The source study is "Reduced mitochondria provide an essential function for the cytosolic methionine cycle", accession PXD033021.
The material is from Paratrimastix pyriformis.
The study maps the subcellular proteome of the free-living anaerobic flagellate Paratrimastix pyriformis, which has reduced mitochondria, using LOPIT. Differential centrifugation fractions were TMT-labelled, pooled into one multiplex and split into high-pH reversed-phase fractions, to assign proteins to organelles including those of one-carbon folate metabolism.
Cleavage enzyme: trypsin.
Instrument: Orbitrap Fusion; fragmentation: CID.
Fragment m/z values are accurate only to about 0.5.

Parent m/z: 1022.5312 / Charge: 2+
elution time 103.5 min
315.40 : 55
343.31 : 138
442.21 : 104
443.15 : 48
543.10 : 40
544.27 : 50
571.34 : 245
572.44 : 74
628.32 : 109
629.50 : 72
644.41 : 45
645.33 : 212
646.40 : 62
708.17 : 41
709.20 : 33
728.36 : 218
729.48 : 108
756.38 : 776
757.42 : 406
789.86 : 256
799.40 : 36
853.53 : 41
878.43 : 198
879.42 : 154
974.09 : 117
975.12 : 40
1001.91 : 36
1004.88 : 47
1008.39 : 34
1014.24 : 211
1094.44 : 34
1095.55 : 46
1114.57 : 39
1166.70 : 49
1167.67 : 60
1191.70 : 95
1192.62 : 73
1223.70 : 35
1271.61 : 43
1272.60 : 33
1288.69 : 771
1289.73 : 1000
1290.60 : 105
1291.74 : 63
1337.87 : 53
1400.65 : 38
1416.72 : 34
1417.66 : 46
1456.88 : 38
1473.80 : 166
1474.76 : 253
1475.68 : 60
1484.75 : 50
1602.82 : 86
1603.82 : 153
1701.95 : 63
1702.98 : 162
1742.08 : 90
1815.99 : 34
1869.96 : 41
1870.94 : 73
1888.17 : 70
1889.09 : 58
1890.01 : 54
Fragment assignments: 708.17 (y5) | 878.43 (y7) | 1094.44 (y9) | 1191.70 (y10) | 1288.69 (y11) | 1416.72 (y12) | 1473.80 (y13) | 1602.82 (y14) | 1701.95 (y15) | 343.31 (b1) | 442.21 (b2) | 571.34 (b3) | 628.32 (b4) | 756.38 (b5) | 853.53 (b6) | 1166.70 (b9) | 1223.70 (b10) | 1869.96 (b15) | 544.27 (y4-NH3) | 1271.61 (y11-NH3) | 315.40 (a1) | 728.36 (a5 or y13-H2O++) | 572.44 (b3 iso1) | 757.42 (b5 iso1) | 1192.62 (y10 iso1) | 1272.60 (y11-NH3 iso1)
Plausible peptides:
1) (+229.16)-LVEGQPPSEGLFQEER: 99%
Modified residues: a TMT 6/10/11-plex tag on the N-terminus
Formula: C87[13C]4H143N22[15N]O30
Precursor mass error: +0.1 ppm
Intensity explained: 49%
Cleavages seen: 11 of 15
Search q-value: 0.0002
Protein match: Uncharacterized protein (PAPYR_6531, A0ABQ8UEZ3)
Location: 103-118
Taxon: Paratrimastix pyriformis